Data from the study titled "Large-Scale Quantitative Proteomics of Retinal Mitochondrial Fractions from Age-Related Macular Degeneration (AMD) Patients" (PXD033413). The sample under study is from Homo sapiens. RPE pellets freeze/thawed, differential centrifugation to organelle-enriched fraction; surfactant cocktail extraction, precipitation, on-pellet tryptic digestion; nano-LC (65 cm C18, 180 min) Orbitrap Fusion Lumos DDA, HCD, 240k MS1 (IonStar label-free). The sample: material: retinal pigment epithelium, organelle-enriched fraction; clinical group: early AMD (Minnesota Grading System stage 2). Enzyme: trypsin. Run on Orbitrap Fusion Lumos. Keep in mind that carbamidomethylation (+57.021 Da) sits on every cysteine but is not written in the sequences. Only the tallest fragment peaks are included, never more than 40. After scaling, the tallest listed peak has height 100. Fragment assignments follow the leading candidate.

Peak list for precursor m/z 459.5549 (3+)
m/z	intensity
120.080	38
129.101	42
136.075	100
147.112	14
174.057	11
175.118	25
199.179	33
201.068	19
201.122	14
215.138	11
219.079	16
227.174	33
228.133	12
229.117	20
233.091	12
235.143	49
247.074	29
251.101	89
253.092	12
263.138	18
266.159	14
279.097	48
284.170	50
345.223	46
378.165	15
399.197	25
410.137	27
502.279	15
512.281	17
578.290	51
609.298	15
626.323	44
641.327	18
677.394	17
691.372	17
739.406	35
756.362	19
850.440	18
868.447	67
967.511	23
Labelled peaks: y1 +K at 147.112 | y2 +H at 284.170 | y3 +D at 399.197 | y4 +I at 512.281 | y5 +N at 626.323 | y6 +I at 739.406 | y7 +E at 868.447 | y8 +V at 967.511 | b2 +MD at 247.074 | b3 +Y at 410.137 | y1-H2O at 129.101 | y2-H2O at 266.159 | y5-NH3 at 609.298 | y7-H2O at 850.440 | a2 at 219.079 | int VE-CO at 201.122 | int IN at 228.133 | int VE at 229.117 | int YV-CO at 235.143 | int DY-CO at 251.101 | int DH at 253.092 | int YV at 263.138 | int DY at 279.097 | int DYV at 378.165 | imm. Y at 136.075
Leading candidate: MDYVEINIDHK
Probability: 99%
Chemical formula: C60H93N15O20S | Calculated monoisotopic mass: 1375.6442 Da | Mass error: -1.0 ppm | Stretches of unproven order: M1-D2